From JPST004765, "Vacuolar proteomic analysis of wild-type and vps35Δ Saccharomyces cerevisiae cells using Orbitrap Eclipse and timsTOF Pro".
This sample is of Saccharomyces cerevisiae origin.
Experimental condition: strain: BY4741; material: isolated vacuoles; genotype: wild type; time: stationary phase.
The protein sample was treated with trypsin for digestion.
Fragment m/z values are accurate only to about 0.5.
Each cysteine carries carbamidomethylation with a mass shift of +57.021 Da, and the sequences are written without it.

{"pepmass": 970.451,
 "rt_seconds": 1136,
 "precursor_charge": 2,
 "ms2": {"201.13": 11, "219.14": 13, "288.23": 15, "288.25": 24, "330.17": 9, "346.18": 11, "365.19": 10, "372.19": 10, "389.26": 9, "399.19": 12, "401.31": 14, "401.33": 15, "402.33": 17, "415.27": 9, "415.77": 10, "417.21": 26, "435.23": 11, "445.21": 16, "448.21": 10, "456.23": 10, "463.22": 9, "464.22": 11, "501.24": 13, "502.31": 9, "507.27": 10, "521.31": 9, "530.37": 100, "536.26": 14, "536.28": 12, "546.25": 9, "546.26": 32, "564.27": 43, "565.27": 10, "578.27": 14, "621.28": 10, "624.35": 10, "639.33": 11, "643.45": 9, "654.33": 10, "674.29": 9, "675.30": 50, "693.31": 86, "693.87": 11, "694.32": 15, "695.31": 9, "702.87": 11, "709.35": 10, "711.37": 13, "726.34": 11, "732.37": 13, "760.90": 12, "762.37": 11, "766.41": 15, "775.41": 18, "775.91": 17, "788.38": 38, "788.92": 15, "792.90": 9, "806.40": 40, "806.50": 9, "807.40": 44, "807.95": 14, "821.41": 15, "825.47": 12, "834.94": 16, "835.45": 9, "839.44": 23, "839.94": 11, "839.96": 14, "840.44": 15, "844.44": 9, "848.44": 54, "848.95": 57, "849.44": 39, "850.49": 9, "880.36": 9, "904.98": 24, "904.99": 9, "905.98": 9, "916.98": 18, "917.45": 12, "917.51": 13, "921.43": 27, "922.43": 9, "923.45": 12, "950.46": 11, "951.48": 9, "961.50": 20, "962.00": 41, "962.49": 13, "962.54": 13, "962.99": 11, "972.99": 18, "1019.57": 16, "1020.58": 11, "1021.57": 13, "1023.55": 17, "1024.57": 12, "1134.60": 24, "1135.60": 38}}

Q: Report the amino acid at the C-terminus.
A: That is arginine (R).

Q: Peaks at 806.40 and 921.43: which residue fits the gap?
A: A gap of 115.03 fits aspartate (D), residue mass 115.03.

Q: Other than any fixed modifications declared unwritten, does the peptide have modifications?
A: Yes, list oxidation on M10.

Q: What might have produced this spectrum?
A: FDTAEELDDM(ox)NIEIIR [near certain, 99%]

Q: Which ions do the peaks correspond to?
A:
288.25 y2
346.18 b3-H2O
401.33 y3
417.21 b4-H2O
435.23 b4
530.37 y4
536.26 a5
546.26 b5-H2O
564.27 b5
565.27 b5+i
643.45 y5
675.30 b6-H2O
693.31 b6
788.38 b7-H2O
806.40 b7
839.44 y14²⁺
921.43 b8
922.43 b8+i
961.50 prec-H2O²⁺
1019.57 y8
1020.58 y8+i
1134.60 y9